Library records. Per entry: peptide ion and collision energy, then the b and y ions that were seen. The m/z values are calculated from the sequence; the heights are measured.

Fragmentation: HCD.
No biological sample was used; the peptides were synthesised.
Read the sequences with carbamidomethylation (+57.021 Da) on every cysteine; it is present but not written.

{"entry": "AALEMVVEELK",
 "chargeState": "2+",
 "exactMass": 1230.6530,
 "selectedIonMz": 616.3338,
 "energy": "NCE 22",
 "msms": [[143.081, 190, "b2"], [147.113, 152, "y1"], [256.166, 376, "b3"], [260.197, 139, "y2"], [385.208, 364, "b4"], [389.239, 145, "y3"], [424.233, 25, "y7^2"], [488.755, 31, "y8^2"], [516.249, 252, "b5"], [518.282, 290, "y4"], [545.297, 882, "y9^2"], [580.815, 65, "y10^2"], [615.317, 323, "b6"], [617.350, 619, "y5"], [714.385, 150, "b7"], [716.419, 569, "y6"], [843.428, 72, "b8"], [847.459, 999, "y7"], [972.471, 133, "b9"], [976.502, 873, "y8"], [1085.555, 115, "b10"], [1089.586, 361, "y9"], [1160.623, 21, "y10"]]}

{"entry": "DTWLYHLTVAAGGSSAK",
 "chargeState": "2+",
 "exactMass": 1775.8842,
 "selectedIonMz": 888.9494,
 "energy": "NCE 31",
 "msms": [[147.113, 157, "y1"], [217.082, 30, "b2"], [218.150, 155, "y2"], [305.182, 144, "y3"], [392.214, 69, "y4"], [403.161, 744, "b3"], [449.235, 85, "y5"], [506.257, 288, "y6"], [516.245, 458, "b4"], [549.799, 272, "y12^2"], [577.294, 296, "y7"], [631.330, 247, "y13^2"], [648.331, 400, "y8"], [679.309, 139, "b5"], [687.872, 200, "y14^2"], [747.400, 261, "y9"], [780.912, 221, "y15^2"], [816.367, 390, "b6"], [831.436, 169, "y16^2"], [848.447, 900, "y10"], [929.452, 293, "b7"], [961.531, 756, "y11"], [1030.499, 120, "b8"], [1098.590, 999, "y12"], [1129.568, 102, "b9"], [1200.605, 145, "b10"], [1261.654, 552, "y13"], [1271.642, 73, "b11"], [1374.738, 94, "y14"]]}

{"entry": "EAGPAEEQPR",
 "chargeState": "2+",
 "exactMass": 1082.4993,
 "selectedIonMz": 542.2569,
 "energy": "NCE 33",
 "msms": [[175.119, 58, "y1"], [201.087, 107, "b2"], [258.108, 38, "b3"], [272.172, 524, "y2"], [355.161, 111, "b4"], [365.180, 9, "y6^2"], [400.230, 295, "y3"], [413.706, 999, "y7^2"], [426.198, 20, "b5"], [442.217, 400, "y8^2"], [477.736, 28, "y9^2"], [529.273, 702, "y4"], [555.241, 32, "b6"], [658.315, 882, "y5"], [684.284, 8, "b7"], [729.353, 620, "y6"], [812.342, 5, "b8"], [826.405, 278, "y7"], [883.427, 404, "y8"], [954.464, 24, "y9"]]}

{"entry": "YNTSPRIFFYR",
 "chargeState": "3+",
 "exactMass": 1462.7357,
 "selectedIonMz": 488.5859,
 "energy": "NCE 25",
 "msms": [[175.119, 15, "y1"], [243.129, 3, "y3^2"], [278.114, 134, "b2"], [316.663, 5, "y4^2"], [338.182, 9, "y2"], [379.161, 15, "b3"], [416.719, 2, "b7^2"], [451.256, 8, "y6^2"], [485.251, 30, "y3"], [499.782, 219, "y7^2"], [543.298, 205, "y8^2"], [593.822, 999, "y9^2"], [632.319, 15, "y4"], [650.844, 752, "y10^2"], [745.403, 7, "y5"], [832.431, 2, "b7"], [1126.568, 3, "b9"]]}

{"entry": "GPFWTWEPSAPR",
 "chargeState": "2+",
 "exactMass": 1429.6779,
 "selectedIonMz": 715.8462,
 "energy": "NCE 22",
 "msms": [[155.081, 192, "b2"], [175.119, 26, "y1"], [272.172, 224, "y2"], [302.150, 355, "b3"], [343.209, 53, "y3"], [430.241, 26, "y4"], [488.229, 425, "b4"], [527.294, 989, "y5"], [565.275, 86, "y9^2"], [589.277, 376, "b5"], [638.809, 41, "y10^2"], [656.336, 489, "y6"], [687.336, 121, "y11^2"], [775.356, 133, "b6"], [842.416, 850, "y7"], [904.399, 308, "b7"], [943.463, 999, "y8"], [1001.452, 18, "b8"], [1088.484, 25, "b9"], [1129.542, 405, "y9"], [1159.521, 84, "b10"], [1276.611, 107, "y10"]]}

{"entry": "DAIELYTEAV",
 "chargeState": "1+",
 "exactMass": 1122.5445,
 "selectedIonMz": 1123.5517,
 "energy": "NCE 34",
 "msms": [[118.086, 24, "y1"], [187.071, 105, "b2"], [189.123, 30, "y2"], [300.155, 535, "b3"], [318.166, 19, "y3"], [419.214, 22, "y4"], [429.198, 999, "b4"], [542.282, 288, "b5"], [582.277, 14, "y5"], [705.345, 52, "b6"], [806.393, 32, "b7"], [935.436, 7, "b8"], [1006.473, 17, "b9"]]}

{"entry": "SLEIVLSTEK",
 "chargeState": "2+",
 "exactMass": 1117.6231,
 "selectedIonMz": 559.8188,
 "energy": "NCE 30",
 "msms": [[147.113, 187, "y1"], [201.123, 662, "b2"], [276.155, 25, "y2"], [330.166, 420, "b3"], [338.697, 19, "y6^2"], [377.203, 117, "y3"], [443.250, 90, "b4"], [464.235, 390, "y4"], [577.319, 442, "y5"], [676.388, 662, "y6"], [789.472, 603, "y7"], [918.514, 999, "y8"]]}

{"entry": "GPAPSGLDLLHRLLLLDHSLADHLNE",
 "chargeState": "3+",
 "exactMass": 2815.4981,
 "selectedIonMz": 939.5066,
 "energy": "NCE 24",
 "msms": [[155.081, 275, "b2"], [226.119, 460, "b3"], [262.103, 358, "y2"], [375.187, 148, "y3"], [512.246, 440, "y4"], [518.246, 129, "y9^2"], [627.273, 125, "y5"], [695.336, 126, "b8"], [698.310, 168, "y6"], [720.920, 221, "b14^2"], [777.462, 257, "b15^2"], [808.420, 83, "b9"], [811.394, 110, "y7"], [834.004, 415, "b16^2"], [891.517, 715, "b17^2"], [960.047, 152, "b18^2"], [1003.563, 130, "b19^2"], [1035.485, 321, "y9"], [1061.592, 272, "y18^2"], [1119.105, 154, "y19^2"], [1150.512, 135, "y10"], [1153.137, 466, "b22^2"], [1175.647, 79, "y20^2"], [1204.158, 207, "y21^2"], [1214.664, 84, "b12"], [1221.666, 295, "b23^2"], [1247.674, 154, "y22^2"], [1278.208, 269, "b24^2"], [1296.201, 999, "y23^2"], [1331.719, 275, "y24^2"], [1376.680, 93, "y12"]]}

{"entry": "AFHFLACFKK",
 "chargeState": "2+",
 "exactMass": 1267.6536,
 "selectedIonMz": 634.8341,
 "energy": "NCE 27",
 "msms": [[147.113, 83, "y1"], [219.113, 21, "b2"], [275.208, 46, "y2"], [356.172, 344, "b3"], [422.276, 28, "y3"], [424.200, 6, "b7^2"], [457.252, 5, "y7^2"], [503.240, 118, "b4"], [525.781, 999, "y8^2"], [561.781, 11, "b9^2"], [582.307, 65, "y4"], [599.315, 115, "y9^2"], [616.324, 89, "b5"], [653.344, 138, "y5"], [687.361, 57, "b6"], [766.428, 208, "y6"], [847.392, 51, "b7"], [913.496, 372, "y7"], [994.460, 67, "b8"], [1050.555, 70, "y8"], [1122.555, 39, "b9"]]}

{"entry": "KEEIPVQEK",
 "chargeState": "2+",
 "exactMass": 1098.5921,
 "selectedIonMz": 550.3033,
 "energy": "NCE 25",
 "msms": [[147.113, 211, "y1"], [258.145, 214, "b2"], [276.155, 190, "y2"], [387.187, 131, "b3"], [404.214, 104, "y3"], [412.729, 18, "b7^2"], [477.251, 14, "b8^2"], [500.271, 419, "b4"], [503.282, 44, "y4"], [597.324, 53, "b5"], [600.335, 999, "y5"], [696.393, 153, "b6"], [713.419, 187, "y6"], [824.451, 183, "b7"], [842.462, 391, "y7"], [953.494, 211, "b8"], [971.504, 766, "y8"]]}

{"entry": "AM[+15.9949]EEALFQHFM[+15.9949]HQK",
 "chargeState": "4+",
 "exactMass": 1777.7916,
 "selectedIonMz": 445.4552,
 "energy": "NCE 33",
 "msms": [[147.113, 356, "y1"], [206.619, 9, "y3^2"], [219.080, 719, "b2"], [275.171, 288, "y2"], [280.136, 10, "y4^2"], [348.122, 514, "b3"], [353.671, 39, "y5^2"], [373.512, 81, "y8^3"], [411.206, 19, "y9^3"], [412.230, 418, "y3"], [422.200, 746, "y6^2"], [477.165, 600, "b4"], [486.229, 151, "y7^2"], [537.240, 12, "b9^2"], [548.202, 403, "b5"], [559.266, 199, "y4"], [559.764, 999, "y8^2"], [616.306, 217, "y9^2"], [651.824, 81, "y10^2"], [661.286, 48, "b6"], [706.334, 315, "y5"], [716.346, 32, "y11^2"], [843.393, 324, "y6"], [971.452, 21, "y7"], [1118.520, 12, "y8"]]}

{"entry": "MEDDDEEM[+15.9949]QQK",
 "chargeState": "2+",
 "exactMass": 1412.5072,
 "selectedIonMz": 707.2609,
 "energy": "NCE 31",
 "msms": [[147.113, 631, "y1"], [261.090, 788, "b2"], [275.171, 513, "y2"], [376.117, 479, "b3"], [403.230, 279, "y3"], [550.265, 226, "y4"], [808.351, 236, "y6"], [923.378, 258, "y7"], [1038.404, 289, "y8"], [1153.431, 999, "y9"]]}

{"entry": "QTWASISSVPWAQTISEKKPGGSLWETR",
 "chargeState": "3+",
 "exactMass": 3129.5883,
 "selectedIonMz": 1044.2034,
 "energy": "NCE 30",
 "msms": [[175.119, 114, "y1"], [230.114, 129, "b2"], [276.167, 85, "y2"], [416.193, 75, "b3"], [487.230, 79, "b4"], [944.500, 65, "y17^2"], [1002.500, 501, "y9"], [1037.539, 54, "y18^2"], [1086.066, 999, "y19^2"], [1135.600, 108, "y20^2"], [1179.116, 138, "y21^2"], [1222.632, 414, "y22^2"], [1258.690, 64, "y11"], [1279.174, 131, "y23^2"], [1314.648, 71, "b12"], [1322.690, 243, "y24^2"], [1358.209, 130, "y25^2"], [1451.248, 69, "y26^2"], [1474.765, 76, "y13"]]}